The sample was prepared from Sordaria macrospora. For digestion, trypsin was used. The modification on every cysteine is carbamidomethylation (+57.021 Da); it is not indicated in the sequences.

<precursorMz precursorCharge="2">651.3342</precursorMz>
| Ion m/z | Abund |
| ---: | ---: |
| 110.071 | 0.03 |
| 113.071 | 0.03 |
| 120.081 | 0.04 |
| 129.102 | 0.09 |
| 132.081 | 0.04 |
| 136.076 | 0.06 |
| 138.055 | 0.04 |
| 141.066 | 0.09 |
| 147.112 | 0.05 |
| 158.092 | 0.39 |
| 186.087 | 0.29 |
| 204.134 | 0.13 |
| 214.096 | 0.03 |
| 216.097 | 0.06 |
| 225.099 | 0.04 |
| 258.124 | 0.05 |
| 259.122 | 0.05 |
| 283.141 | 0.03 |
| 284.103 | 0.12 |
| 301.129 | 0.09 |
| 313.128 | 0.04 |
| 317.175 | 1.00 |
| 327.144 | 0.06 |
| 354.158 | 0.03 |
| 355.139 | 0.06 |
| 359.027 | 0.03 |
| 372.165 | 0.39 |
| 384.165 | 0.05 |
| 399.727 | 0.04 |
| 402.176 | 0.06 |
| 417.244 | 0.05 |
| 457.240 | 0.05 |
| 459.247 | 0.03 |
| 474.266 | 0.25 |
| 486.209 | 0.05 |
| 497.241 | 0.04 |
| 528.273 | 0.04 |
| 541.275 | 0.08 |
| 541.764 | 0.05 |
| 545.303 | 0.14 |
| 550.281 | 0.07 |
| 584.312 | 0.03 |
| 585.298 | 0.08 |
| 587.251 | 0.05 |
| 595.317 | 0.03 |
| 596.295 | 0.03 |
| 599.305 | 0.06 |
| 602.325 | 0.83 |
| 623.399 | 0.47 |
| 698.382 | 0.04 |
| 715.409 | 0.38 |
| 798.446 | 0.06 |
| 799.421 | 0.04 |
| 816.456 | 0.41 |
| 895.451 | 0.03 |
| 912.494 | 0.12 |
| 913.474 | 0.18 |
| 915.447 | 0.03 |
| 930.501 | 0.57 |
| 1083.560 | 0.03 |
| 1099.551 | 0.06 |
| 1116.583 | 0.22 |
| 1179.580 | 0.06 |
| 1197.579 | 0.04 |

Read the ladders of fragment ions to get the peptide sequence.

The uncharged mass of the precursor at m/z 651.3342 (2+) is 1300.654 Da.

y series, read from the C-terminus, beginning at water plus a proton (19.018):
y1 147.112: +128.094 = K
y2 204.134: +57.022 = G
y4 417.244: +213.110 = tentatively G + R, or N + V, order unknown
y5 474.266: +57.022 = G
y6 545.303: +71.037 = A
y7 602.325: +57.022 = G
y8 715.409: +113.084 = L/I
y9 816.456: +101.047 = T
y10 930.501: +114.045 = N
y11 1116.583: +186.082 = W
Interval from the last y ion to the full peptide (MH+): 185.08 = tentatively A + N, or G + Q, order unknown

For the b series, read from the N-terminus and start from a proton (1.007):
b2 186.087: +185.080 = tentatively A + N, or G + Q, order unknown
b3 372.165: +186.078 = W
b4 486.209: +114.044 = N
b5 587.251: +101.042 = T

The steps fix <185.080>WNTLGAG<213.110>GK, where a mass stands for residues that they leave open. Read L as L or I.

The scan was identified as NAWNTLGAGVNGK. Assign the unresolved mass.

The gap of 185.080 is NA, calculated 185.080.
The gap of 213.110 is VN, calculated 213.111.
Its calculated mass is 1300.652 Da, and the precursor gives 1300.654.

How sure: 99%
What each peak is:
- 129.10: y1-18
- 147.11: y1
- 158.09: a2
- 186.09: b2
- 204.13: y2
- 216.10: int. NT
- 258.12: int. AW
- 301.13: int. WN
- 354.16: b3-18
- 355.14: b3-17
- 372.17: b3
- 384.17: int. WNT-18
- 399.73: y9-18(2+)
- 402.18: int. WNT
- 417.24: y4
- 457.24: y5-17
- 474.27: y5
- 486.21: b4
- 528.27: y6-17
- 545.30: y6
- 550.28: y11-17(2+)
- 585.30: y7-17
- 587.25: b5
- 602.33: y7
- 698.38: y8-17
- 715.41: y8
- 798.45: y9-18
- 816.46: y9
- 912.49: y10-18
- 913.47: y10-17
- 930.50: y10
- 1099.55: y11-17
- 1116.58: y11